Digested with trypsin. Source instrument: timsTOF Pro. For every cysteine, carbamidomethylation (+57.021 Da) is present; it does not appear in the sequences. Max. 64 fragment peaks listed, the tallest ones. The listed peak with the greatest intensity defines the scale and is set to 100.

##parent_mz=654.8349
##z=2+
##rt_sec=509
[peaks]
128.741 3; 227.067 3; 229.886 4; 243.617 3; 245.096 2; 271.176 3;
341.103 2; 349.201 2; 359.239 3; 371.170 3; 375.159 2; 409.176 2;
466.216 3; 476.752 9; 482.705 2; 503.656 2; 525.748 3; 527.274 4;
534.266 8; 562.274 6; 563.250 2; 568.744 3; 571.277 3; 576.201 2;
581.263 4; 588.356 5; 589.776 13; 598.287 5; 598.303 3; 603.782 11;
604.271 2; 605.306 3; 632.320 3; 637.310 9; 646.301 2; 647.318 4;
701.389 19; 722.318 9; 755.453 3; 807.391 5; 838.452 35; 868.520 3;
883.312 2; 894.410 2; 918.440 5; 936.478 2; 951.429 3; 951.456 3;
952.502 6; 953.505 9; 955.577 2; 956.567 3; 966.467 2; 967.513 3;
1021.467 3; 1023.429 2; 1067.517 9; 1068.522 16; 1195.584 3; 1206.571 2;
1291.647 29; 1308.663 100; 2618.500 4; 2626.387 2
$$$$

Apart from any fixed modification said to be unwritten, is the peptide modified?
No modifications to list.

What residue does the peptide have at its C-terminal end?
That is arginine (R).

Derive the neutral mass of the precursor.
Evaluating 2 × (m/z − 1.00728) gives 1307.655 Da.

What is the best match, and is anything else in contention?
LQDNHNVEALR (very high, 99%)

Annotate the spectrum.
271.176 y2-NH3; 359.239 y3; 476.752 y8²⁺; 525.748 y9-NH3²⁺; 534.266 y9²⁺; 589.776 y10-NH3²⁺; 598.287 y10²⁺; 701.389 y6; 722.318 b6; 838.452 y7; 952.502 y8; 1021.467 b9; 1067.517 y9; 1195.584 y10; 1308.663 precursor

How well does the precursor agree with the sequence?
The computed m/z is 654.8364; the error is therefore -2.3 ppm.